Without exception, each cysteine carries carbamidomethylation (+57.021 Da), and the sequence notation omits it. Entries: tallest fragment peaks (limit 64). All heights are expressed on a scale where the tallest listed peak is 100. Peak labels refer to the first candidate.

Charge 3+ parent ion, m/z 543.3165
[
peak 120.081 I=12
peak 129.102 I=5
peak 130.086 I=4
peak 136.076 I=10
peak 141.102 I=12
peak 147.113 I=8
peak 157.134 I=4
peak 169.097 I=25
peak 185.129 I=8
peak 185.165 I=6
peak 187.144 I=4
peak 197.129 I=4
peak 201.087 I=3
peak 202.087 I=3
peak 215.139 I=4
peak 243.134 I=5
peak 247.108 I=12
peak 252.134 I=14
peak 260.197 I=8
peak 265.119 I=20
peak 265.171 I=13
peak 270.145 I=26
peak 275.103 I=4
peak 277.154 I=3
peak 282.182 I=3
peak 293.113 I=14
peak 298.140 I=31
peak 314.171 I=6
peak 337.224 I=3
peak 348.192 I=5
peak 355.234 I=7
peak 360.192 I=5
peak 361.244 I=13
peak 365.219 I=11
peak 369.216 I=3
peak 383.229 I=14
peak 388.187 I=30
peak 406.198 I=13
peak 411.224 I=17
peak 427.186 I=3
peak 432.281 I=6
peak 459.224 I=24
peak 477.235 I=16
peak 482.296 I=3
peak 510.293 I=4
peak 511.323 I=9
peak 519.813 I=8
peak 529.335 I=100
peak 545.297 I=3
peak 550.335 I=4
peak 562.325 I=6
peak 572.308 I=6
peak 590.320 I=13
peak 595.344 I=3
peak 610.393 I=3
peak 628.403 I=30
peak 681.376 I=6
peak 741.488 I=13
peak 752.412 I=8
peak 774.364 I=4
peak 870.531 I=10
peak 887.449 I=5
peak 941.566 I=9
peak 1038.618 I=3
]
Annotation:
147.113	y1 +K
260.197	y2 +I
361.244	y3 +T
432.281	y4 +A
529.335	y5 +P
265.171	y5^2
628.403	y6 +V
741.488	y7 +I
870.531	y8 +E
941.566	y9 +A
1038.618	y10 +P
519.813	y10^2
293.113	b2 +EY
406.198	b3 +L
477.235	b4 +A
590.320	b5 +L
887.449	b8 +PAE
129.102	y1-18
130.086	y1-17
511.323	y5-18
610.393	y6-18
275.103	b2-18
388.187	b3-18
459.224	b4-18
572.308	b5-18
265.119	a2
562.325	a5
141.102	int PA-28
157.134	int LA-28
169.097	int PA
185.129	int LA
187.144	int TI-28
197.129	int VP
201.087	int AE
215.139	int TI
243.134	int EI
252.134	int PAT-18
270.145	int PAT
277.154	int YL
282.182	int ALP
298.140	int PAE
314.171	int AEI
348.192	int YLA
369.216	int VPAT
383.229	int PATI
411.224	int LPAE
510.293	int PAEIV
136.076	imm(Y)
Proposed peptide: EYLALPAEIVPATIK
ID confidence: secure, 99%
Elemental formula: C77H126N16O22
Calculated monoisotopic mass: 1626.9233 Da
Error: +2.7 ppm
Bonds covered: 13 of 14
Order taken from the database: E1-Y2

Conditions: The peptides result from digestion with trypsin. The data were collected using HCD fragmentation.